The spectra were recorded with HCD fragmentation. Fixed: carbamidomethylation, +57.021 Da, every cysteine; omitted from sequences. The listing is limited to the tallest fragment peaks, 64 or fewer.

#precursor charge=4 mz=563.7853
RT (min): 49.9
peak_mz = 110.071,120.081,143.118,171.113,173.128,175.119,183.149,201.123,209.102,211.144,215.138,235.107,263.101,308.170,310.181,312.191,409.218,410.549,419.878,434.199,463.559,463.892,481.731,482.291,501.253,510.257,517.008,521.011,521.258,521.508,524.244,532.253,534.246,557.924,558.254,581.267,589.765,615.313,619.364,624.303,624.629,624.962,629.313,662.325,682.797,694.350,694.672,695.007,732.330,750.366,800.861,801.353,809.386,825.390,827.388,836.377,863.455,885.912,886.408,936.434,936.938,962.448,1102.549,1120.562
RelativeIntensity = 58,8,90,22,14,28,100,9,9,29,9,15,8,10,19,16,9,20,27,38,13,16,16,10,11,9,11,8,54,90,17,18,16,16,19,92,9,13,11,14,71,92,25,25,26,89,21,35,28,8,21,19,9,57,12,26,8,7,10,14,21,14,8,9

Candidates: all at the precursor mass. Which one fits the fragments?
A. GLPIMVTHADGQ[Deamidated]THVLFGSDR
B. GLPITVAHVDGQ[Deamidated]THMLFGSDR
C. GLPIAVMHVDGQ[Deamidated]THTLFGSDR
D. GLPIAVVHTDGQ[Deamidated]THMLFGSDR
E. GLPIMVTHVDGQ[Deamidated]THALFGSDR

Best fit: B
Matching b and y ions: 9 for A, 21 for B, 10 for C, 14 for D and 10 for E.

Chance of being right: 99%
Peak assignments:
183.149	LP-CO internal
624.962	y17+++ iso1
581.267	y5
521.508	y19++++ iso1
143.118	a2
694.350	y6
624.629	y17+++
110.071	immonium H
825.390	y7
521.258	y19++++
434.199	y4
695.007	y19+++ iso1
211.144	LP internal
175.119	y1
732.330	y13++
682.797	y12++
836.377	y15++
662.325	y18+++
171.113	b2
694.672	y19+++
936.938	y17++ iso1
800.861	y14++
558.254	y15+++ iso1
532.253	y9++
312.191	PIT internal
481.731	y8++
557.924	y15+++
534.246	y14+++
936.434	y17++
173.128	TV-CO internal
962.448	y8
482.291	b5
308.170	VAH internal
886.408	y16++ iso1
215.138	IT internal
209.102	AH internal
409.218	TVAH internal
201.123	TV internal
120.081	immonium F
885.912	y16++